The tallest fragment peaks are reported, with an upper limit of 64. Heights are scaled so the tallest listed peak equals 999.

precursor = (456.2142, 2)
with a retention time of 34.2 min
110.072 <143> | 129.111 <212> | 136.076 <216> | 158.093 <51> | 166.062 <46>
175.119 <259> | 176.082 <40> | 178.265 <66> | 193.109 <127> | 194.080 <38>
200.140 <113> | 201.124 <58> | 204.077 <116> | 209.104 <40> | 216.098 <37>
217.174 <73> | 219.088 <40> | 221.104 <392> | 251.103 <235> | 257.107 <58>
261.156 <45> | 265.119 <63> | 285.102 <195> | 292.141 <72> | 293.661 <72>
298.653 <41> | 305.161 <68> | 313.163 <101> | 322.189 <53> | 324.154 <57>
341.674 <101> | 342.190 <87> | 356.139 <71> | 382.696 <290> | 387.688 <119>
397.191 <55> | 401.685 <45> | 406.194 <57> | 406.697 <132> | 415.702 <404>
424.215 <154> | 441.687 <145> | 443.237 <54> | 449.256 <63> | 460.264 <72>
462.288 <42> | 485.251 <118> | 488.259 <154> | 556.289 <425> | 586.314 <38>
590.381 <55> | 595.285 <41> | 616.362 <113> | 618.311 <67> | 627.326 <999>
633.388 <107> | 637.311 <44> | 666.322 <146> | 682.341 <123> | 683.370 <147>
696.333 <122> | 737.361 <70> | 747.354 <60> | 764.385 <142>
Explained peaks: 175.119 [y1], 322.189 [y2], 485.251 [y3], 556.289 [y4], 627.326 [y5], 764.385 [y6], 382.696 [y6(2+)], 285.102 [b2], 356.139 [b3], 158.093 [y1-17], 305.161 [y2-17], 747.354 [y6-17], 221.104 [b2-64], 292.141 [b3-64], 257.107 [a2], 424.215 [prec-64(2+)], 110.072 [immonium H], 136.076 [immonium Y]
Match: M[Oxidation]HAAYFR
Probability correct: 0.99
Modifications: oxidation on M1
Calculated mass: 910.4120 Da
Matched intensity: 47%
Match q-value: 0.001
From protein: NADH-quinone oxidoreductase subunit D 1 (nuoD1, Q2K9T1)
Location: 151-157
Species: Rhizobium etli

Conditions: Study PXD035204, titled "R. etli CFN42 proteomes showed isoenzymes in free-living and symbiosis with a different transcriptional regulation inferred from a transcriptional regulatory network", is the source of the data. Source species: Rhizobium etli CFN 42. Sample details: strain: CFN42; material: free-living cells; setting: free-living culture; time: 6 h growth; medium: minimal medium with ammonium chloride and succinate. Peptides were produced with trypsin as the protease. Run on LTQ, fragmented with HCD.